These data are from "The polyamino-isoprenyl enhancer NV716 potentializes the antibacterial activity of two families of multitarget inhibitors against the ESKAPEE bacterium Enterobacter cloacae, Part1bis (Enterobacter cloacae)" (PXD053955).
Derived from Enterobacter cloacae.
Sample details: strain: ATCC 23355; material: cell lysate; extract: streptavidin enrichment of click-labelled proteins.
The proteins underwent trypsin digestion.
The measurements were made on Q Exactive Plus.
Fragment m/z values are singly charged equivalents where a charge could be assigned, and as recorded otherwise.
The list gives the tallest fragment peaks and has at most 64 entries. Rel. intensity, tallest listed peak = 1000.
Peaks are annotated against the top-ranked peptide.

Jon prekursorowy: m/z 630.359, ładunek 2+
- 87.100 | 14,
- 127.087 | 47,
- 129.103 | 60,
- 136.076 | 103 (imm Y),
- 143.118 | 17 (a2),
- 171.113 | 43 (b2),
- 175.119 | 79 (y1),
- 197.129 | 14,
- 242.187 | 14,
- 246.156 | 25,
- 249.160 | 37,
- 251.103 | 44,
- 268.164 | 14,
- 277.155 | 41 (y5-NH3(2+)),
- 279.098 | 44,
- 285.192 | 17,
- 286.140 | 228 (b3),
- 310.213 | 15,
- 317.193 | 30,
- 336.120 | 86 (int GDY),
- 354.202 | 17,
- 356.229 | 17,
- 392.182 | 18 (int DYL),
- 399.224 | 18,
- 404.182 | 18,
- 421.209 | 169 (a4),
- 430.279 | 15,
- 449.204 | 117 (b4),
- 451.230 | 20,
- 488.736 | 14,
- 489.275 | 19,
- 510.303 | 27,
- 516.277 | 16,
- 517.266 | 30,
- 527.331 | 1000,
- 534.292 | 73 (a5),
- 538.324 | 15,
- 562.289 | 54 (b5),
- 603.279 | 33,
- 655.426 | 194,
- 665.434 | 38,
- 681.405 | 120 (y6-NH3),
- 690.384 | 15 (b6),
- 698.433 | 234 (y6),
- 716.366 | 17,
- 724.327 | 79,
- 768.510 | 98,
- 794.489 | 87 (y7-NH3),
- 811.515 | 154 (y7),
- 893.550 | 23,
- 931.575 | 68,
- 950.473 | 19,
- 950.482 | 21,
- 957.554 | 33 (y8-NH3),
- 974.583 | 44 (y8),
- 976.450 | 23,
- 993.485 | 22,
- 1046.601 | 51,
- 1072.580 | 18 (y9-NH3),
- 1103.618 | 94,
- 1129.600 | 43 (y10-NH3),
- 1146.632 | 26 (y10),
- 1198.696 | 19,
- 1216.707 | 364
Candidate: LGDYLKPLANR (confident)
Modifications: none; Chemical formula: C57H94N16O16; Explained intensity: 39%; Backbone bonds with an ion: 7 of 10; Order not shown by the fragments: P7-N10